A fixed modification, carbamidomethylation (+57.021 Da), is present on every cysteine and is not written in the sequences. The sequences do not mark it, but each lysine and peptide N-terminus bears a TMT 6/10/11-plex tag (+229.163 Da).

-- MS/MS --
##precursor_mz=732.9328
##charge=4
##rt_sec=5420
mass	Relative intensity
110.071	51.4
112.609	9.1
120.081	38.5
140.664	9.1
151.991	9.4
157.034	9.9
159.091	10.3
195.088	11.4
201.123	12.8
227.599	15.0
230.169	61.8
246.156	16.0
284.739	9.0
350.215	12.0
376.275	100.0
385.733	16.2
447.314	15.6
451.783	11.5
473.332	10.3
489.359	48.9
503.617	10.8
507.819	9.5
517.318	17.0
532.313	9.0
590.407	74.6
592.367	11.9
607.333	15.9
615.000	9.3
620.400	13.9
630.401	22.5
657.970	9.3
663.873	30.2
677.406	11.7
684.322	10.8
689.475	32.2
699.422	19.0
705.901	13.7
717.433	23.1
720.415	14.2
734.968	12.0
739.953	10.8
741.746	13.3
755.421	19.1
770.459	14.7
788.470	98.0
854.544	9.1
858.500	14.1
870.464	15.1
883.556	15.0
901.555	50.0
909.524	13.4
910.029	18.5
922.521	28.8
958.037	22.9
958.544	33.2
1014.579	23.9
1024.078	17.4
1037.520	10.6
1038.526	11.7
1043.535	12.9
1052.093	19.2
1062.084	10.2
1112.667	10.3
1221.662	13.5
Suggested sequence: SSLLSALLAEMDKVEGHVTLK
P(correct): 99%
Modifications: only the fixed ones; Molecular formula: C122[13C]12H229N28[15N]3O38S; Calculated mass: 2927.6974 Da; Precursor error: +1.6 ppm; Explained intensity: 61%; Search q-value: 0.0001; Source protein: Multidrug resistance-associated protein 1 (Abcc1, O35379); Position in protein: 685-705; Order not fixed by the main ion series: S1-L3, E10-D12, V14-E15
Ions assigned:
  110.071 H immonium
  195.088 internal GH
  201.123 internal SL
  230.169 whole tag
  376.275 y1
  489.359 y2
  517.318 b3
  590.407 y3
  630.401 b4
  689.475 y4
  699.422 b5-H2O
  717.433 b5
  734.968 y9²⁺
  770.459 b6-H2O
  788.470 b6
  883.556 y6
  901.555 b7
  909.524 b13²⁺
  910.029 b13²⁺ M+1
  922.521 y12²⁺
  958.037 y13²⁺
  958.544 y13²⁺ M+1
  1014.579 y14²⁺
  1052.093 b16²⁺

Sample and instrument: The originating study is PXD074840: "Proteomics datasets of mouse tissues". Material from Mus musculus was analysed. Enzyme: trypsin. Fragmentation: HCD; instrument: Orbitrap Exploris 240.